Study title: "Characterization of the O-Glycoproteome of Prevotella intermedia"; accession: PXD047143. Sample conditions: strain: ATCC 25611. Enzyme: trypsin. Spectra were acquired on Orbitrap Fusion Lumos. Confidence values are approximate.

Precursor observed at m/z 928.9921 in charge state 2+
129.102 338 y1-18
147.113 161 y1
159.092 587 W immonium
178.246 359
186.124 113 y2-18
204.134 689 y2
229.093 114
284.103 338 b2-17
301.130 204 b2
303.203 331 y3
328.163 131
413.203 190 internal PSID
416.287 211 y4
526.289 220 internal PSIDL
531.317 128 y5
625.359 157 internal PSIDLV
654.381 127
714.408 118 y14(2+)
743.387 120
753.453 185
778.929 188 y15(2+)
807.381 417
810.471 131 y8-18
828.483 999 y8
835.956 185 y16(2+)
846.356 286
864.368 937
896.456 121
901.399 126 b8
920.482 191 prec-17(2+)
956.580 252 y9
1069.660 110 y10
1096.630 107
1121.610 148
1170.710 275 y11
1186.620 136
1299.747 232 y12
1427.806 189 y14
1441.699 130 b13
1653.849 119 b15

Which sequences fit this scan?
WNEGAETLKPSIDLVGK (99%)